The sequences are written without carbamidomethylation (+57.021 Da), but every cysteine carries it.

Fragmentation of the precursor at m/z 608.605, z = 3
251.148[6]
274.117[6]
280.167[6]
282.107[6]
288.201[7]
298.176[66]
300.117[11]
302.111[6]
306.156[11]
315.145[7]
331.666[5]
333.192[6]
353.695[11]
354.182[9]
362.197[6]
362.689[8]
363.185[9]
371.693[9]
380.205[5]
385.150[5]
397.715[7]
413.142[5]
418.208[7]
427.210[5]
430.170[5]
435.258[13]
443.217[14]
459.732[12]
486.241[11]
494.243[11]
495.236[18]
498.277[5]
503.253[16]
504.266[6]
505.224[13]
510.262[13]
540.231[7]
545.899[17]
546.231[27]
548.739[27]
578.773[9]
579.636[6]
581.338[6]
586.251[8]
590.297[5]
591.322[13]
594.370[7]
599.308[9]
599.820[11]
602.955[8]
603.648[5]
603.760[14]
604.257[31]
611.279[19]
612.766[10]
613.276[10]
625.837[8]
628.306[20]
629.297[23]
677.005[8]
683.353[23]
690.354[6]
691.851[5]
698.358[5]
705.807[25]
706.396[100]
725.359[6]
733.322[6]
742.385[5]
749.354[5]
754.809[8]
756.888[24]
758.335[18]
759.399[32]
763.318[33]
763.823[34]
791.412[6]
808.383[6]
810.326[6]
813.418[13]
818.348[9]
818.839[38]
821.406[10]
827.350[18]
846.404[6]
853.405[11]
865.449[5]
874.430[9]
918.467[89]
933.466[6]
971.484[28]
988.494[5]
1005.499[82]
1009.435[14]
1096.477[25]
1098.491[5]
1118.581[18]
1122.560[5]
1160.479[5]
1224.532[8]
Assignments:
306.156 y2 +MR
443.217 y3 +H
629.297 y4 +W
758.335 y5 +E
1009.435 y8 +GGH
505.224 y8++
1096.477 y9 +S
548.739 y9++
1224.532 y10 +Q
612.766 y10++
705.807 y11++ +W
763.318 y12++ +D
827.350 y13++ +Q
540.231 y9-NH3++
603.760 y10-H2O++
604.257 y10-NH3++
754.809 y12-NH3++
818.348 y13-H2O++
818.839 y13-NH3++
430.170 QDW internal
763.823 y12++ M+1
Rank 1: GLQDWQSGGHEWHMR
Reliability: 99%
Also possible: none
Chemical formula: C79H110N26O23S
Calculated mass: 1822.7958 Da
Bonds covered: 10 of 14
Looks chimeric with: PLSPDPYSALR/2 at m/z 608.32, with y2 288.201, b3 298.176, y8 918.467, y9 1005.499, y10 1118.581

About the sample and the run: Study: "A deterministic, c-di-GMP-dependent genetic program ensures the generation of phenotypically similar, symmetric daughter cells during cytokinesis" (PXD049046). The sample derives from Myxococcus xanthus. The sample: material: cells; treatment: biotin 100 µM and cephalexin 35 µg/ml; time: 4 h; medium: 1% CTT liquid medium; extract: streptavidin enrichment of biotinylated proteins, on-bead tryptic digest. The digest was prepared with trypsin. The instrument was Orbitrap Exploris 480, and the fragmentation method was HCD.